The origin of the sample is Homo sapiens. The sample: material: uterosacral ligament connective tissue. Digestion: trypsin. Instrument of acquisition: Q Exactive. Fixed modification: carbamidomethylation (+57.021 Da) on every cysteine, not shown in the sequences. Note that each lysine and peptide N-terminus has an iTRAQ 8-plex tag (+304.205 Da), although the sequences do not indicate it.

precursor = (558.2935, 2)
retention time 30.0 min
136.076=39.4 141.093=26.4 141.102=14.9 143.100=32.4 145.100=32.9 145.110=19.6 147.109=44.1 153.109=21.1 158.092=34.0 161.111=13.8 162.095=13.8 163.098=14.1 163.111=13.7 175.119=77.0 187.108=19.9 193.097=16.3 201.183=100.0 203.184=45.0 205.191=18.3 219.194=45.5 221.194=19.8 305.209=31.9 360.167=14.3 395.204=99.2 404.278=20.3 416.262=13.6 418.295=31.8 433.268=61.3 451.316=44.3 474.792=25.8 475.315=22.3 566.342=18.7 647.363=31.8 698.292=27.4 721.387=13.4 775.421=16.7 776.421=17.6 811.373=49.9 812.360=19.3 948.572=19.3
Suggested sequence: LGMDGYR - 85%
PTMs: only the fixed ones; Mass error: -2.1 ppm; Explained intensity: 28%; Bonds covered: 4 of 6; Measured neutral mass: 1114.572 Da; Order not fixed by the main ion series: M3-D4, G5-Y6
Matched peaks:
immonium Y 136.076
y1-NH3 158.092
y1 175.119
y3 395.204
b1 418.295
b2 475.315
y6 698.292
b4 721.387